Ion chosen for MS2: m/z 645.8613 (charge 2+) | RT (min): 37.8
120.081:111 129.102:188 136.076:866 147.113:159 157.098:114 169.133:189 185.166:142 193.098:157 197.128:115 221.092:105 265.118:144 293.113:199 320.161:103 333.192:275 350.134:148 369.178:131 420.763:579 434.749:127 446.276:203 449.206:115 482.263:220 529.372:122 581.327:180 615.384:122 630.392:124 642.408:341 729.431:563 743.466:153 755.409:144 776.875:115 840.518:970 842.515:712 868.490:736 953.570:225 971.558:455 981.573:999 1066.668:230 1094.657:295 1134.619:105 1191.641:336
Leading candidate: VGYELSPVLWK (0.99)
Elemental formula: C63H95N13O16
Error: +4.7 ppm
Explained intensity: 46%
Backbone bonds with an ion: 8 of 10
Specificity: one end was not made by the enzyme
Fragment matches:
120.081 111 n/a
129.102 188 a2
136.076 866 immonium Y
147.113 159 y1
157.098 114 b2
169.133 189 internal PV-CO
185.166 142 n/a
193.098 157 internal GY-CO
197.128 115 internal PV
221.092 105 internal GY
265.118 144 internal YE-CO
293.113 199 internal YE
320.161 103 b3
333.192 275 y2
350.134 148 internal GYE
369.178 131 n/a
420.763 579 n/a
434.749 127 n/a
446.276 203 y3
449.206 115 b4
482.263 220 n/a
529.372 122 n/a
581.327 180 n/a
615.384 122 n/a
630.392 124 n/a
642.408 341 n/a
729.431 563 y6
743.466 153 n/a
755.409 144 n/a
776.875 115 n/a
840.518 970 n/a
842.515 712 y7
868.490 736 n/a
953.570 225 n/a
971.558 455 y8
981.573 999 n/a
1066.668 230 n/a
1094.657 295 n/a
1134.619 105 y9
1191.641 336 y10

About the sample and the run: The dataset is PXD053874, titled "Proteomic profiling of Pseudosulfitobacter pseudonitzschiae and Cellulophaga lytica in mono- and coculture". Species listed for the study: Cellulophaga lytica and Pseudosulfitobacter pseudonitzschiae. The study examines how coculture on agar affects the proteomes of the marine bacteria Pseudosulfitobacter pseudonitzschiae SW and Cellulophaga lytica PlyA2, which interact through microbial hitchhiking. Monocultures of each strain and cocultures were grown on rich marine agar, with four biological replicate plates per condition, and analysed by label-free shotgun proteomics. Conditions of this sample: material: cells from agar colonies; medium: RMAR agar (1.2% agar). Proteins were proteolysed with trypsin. Acquisition details: instrument Orbitrap Exploris 480, fragmentation HCD.